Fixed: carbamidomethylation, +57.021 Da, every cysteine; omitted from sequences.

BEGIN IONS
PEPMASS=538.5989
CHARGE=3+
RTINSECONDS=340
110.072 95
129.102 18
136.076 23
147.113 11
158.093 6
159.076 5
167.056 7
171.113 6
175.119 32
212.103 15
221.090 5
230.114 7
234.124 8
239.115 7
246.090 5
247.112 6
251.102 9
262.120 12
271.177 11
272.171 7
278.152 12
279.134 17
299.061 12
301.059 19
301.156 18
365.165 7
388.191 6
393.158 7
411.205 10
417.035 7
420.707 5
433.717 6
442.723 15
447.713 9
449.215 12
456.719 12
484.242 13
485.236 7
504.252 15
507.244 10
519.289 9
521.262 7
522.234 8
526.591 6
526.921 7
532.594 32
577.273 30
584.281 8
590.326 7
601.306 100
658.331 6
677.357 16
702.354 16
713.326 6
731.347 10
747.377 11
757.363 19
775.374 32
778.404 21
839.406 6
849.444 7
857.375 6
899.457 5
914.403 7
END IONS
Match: RYEQPTHTPGGNTR (secure)
Modifications: none
Calculated monoisotopic mass: 1612.7706 Da
Mass error: +2.6 ppm
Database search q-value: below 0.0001
Protein match: Nephrocystin 3-like N-terminal domain-containing protein (CHLRE_04g222000v5, A0A2K3DUD7)
Organism: Chlamydomonas reinhardtii
Measured neutral mass: 1612.775 Da
Assignments:
mz,ion
175.12,y1
504.25,y5
601.31,y6
301.16,y6^2
702.35,y7
839.41,y8
449.22,b3
577.27,b4
775.37,b6
388.19,b6^2
456.72,b7^2
507.24,b8^2
584.28,b10^2
158.09,y1-NH3
411.21,y8-H2O^2
757.36,b6-H2O
447.71,b7-H2O^2
747.38,a6
532.59,precursor-H2O^3
212.10,int(PGG)
239.12,int(TH)
110.07,Imm-H
136.08,Imm-Y

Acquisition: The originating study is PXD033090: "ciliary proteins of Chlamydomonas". The sample is from Chlamydomonas reinhardtii. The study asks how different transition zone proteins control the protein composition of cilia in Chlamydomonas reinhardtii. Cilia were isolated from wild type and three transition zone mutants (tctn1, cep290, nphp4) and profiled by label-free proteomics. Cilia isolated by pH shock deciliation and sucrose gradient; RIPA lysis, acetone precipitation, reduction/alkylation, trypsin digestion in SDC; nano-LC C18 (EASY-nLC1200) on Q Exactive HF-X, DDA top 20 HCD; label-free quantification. The sample: strain: 21gr (CC-1690, mt+); genotype: wild type; material: cilia. Protease: trypsin. Fragmentation was done with HCD.